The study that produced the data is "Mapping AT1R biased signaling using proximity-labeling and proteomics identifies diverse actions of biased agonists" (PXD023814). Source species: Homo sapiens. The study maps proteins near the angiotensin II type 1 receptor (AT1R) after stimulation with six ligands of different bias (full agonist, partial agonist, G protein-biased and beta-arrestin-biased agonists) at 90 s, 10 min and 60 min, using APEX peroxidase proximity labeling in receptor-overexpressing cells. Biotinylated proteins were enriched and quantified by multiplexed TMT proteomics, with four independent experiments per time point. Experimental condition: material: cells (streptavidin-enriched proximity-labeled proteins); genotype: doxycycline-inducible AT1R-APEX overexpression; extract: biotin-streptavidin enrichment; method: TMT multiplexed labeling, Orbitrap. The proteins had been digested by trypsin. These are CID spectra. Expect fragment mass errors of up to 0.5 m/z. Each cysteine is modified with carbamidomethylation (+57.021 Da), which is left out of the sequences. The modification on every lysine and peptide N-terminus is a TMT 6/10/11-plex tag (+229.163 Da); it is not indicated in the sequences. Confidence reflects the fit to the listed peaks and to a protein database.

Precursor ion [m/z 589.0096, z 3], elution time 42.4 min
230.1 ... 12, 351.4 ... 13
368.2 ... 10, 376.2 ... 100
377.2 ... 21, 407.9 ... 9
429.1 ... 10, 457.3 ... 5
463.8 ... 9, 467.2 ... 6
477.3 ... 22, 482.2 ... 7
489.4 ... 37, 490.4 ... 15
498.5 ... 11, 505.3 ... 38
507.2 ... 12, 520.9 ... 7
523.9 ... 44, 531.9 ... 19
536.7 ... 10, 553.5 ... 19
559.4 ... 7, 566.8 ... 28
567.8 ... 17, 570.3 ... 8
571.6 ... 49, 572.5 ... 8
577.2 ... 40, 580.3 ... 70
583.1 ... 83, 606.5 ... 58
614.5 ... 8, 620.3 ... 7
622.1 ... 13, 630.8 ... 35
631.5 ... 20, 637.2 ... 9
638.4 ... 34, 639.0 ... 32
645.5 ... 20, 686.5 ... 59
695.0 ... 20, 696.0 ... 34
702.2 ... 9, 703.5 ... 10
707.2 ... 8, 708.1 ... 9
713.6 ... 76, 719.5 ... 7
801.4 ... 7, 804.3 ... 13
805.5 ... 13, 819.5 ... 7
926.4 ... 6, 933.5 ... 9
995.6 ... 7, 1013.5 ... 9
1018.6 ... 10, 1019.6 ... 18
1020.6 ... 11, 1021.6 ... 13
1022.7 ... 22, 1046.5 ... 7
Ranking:
  YNVLNNVETLK: 65%
Observed mass: 1764.007 Da
Annotated peaks:
376.2: y_1
583.1: p-H2O+++
580.3: y_8++
686.5: b_10-H2O++ or y_10++
606.5: b_3
523.9: y_7++ or b_7++
489.4: y_2
639.0: b_9++
377.2: y_1 isotope
490.4: y_2 isotope
507.2: b_2
801.4: y_5-NH3
467.2: y_6++